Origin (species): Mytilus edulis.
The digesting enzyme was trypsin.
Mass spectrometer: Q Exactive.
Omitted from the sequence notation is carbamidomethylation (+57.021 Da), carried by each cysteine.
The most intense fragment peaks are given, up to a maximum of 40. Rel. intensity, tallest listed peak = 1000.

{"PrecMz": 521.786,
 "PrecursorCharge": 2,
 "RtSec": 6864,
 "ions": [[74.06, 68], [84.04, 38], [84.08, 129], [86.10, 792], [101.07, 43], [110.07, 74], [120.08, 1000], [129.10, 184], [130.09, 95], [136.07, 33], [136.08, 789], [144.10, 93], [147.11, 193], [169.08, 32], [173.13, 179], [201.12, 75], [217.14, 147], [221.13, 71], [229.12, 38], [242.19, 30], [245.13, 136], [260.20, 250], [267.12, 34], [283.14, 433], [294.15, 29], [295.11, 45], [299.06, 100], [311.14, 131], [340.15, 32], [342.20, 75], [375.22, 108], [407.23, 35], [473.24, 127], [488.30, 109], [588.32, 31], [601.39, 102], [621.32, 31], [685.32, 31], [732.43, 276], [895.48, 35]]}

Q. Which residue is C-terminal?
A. Lysine, written K.

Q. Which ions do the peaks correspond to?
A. 147.11 y(1)+, 260.20 y(2)+, 375.22 y(3)+, 488.30 y(4)+, 601.39 y(5)+, 732.43 y(6)+, 311.14 b(2)+, 129.10 y(1)-H2O+, 130.09 y(1)-NH3+, 242.19 y(2)-H2O+, 283.14 a(2)+, 201.12 internal LD-CO, 217.14 internal MI-CO, 229.12 internal LD, 245.13 internal MI, 267.12 internal YM-CO, 295.11 internal YM, 342.20 internal ILD, 473.24 internal MILD, 84.08 K-NH3 immonium, 86.10 L/I immonium, 120.08 F immonium, 136.08 Y immonium

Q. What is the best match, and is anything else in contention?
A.
* FYMILDLK (99%)

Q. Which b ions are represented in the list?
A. b2.

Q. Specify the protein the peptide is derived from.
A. CLIC2 (MEDL_40750, A0A8S3T1F6), residues 35 to 42.